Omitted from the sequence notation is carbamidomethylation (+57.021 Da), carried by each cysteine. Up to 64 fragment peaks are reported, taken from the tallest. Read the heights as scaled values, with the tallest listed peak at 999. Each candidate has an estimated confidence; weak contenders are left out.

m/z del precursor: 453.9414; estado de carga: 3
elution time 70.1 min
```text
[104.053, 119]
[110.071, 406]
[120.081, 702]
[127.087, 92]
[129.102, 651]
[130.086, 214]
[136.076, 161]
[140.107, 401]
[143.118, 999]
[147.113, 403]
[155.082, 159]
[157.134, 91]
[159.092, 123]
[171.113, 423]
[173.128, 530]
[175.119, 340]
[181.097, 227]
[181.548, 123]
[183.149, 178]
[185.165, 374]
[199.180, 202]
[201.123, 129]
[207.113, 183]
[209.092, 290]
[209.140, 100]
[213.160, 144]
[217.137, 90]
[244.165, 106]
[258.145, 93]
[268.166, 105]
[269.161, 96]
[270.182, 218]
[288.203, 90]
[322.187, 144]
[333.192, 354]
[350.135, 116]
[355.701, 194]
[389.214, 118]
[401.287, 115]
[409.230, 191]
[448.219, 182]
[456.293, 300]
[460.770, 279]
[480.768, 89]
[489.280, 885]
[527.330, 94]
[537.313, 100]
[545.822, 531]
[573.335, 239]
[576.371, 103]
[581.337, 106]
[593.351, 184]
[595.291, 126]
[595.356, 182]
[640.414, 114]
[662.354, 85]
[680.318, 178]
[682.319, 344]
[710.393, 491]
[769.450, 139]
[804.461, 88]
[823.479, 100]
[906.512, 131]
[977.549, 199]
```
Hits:
1. GLVLGPIHK[Propionyl]NQK 90%
Share of listed intensity explained: 52%; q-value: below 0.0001; Organism: Homo sapiens; Stretches of unproven order: G1-L2, N10-Q11
Identified fragments:
```text
[104.053, 119] "unassigned"
[110.071, 406] "immonium H"
[120.081, 702] "unassigned"
[127.087, 92] "GP-CO internal"
[129.102, 651] "y(1)-H2O"
[130.086, 214] "y(1)-NH3"
[136.076, 161] "unassigned"
[140.107, 401] "unassigned"
[143.118, 999] "a(2)"
[147.113, 403] "y(1)"
[155.082, 159] "GP internal"
[157.134, 91] "unassigned"
[159.092, 123] "unassigned"
[171.113, 423] "b(2)"
[173.128, 530] "unassigned"
[175.119, 340] "unassigned"
[181.097, 227] "unassigned"
[181.548, 123] "unassigned"
[183.149, 178] "unassigned"
[185.165, 374] "LV-CO internal"
[199.180, 202] "unassigned"
[201.123, 129] "unassigned"
[207.113, 183] "unassigned"
[209.092, 290] "unassigned"
[209.140, 100] "unassigned"
[213.160, 144] "LV internal"
[217.137, 90] "unassigned"
[244.165, 106] "unassigned"
[258.145, 93] "y(2)-NH3"
[268.166, 105] "LGP internal"
[269.161, 96] "unassigned"
[270.182, 218] "b(3)"
[288.203, 90] "unassigned"
[322.187, 144] "HK[Propionyl] internal"
[333.192, 354] "unassigned"
[350.135, 116] "unassigned"
[355.701, 194] "y(5)++"
[389.214, 118] "y(3)"
[401.287, 115] "unassigned"
[409.230, 191] "unassigned"
[448.219, 182] "unassigned"
[456.293, 300] "unassigned"
[460.770, 279] "y(7)++"
[480.768, 89] "y(8)-NH3++"
[489.280, 885] "y(8)++"
[527.330, 94] "unassigned"
[537.313, 100] "y(9)-NH3++"
[545.822, 531] "y(9)++"
[573.335, 239] "y(4)"
[576.371, 103] "unassigned"
[581.337, 106] "unassigned"
[593.351, 184] "unassigned"
[595.291, 126] "unassigned"
[595.356, 182] "y(10)++"
[640.414, 114] "unassigned"
[662.354, 85] "unassigned"
[680.318, 178] "unassigned"
[682.319, 344] "unassigned"
[710.393, 491] "y(5)"
[769.450, 139] "unassigned"
[804.461, 88] "unassigned"
[823.479, 100] "y(6)"
[906.512, 131] "unassigned"
[977.549, 199] "y(8)"
```

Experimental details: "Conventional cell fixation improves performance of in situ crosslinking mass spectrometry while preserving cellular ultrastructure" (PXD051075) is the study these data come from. Organisms in this study: Escherichia coli and Homo sapiens. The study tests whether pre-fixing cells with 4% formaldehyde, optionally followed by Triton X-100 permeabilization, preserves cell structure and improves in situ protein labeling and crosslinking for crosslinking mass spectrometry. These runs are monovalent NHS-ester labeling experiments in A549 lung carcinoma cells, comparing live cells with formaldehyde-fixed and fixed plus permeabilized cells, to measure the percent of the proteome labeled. Sample details: strain: A549; material: cells; treatment: 4% formaldehyde fixation; dose: 1 mM labeling reagent; time: 30 min labeling; medium: Ham's F-12K with 10% FBS. Proteins were cut into peptides with trypsin. Instrument: Orbitrap Eclipse; fragmentation: HCD.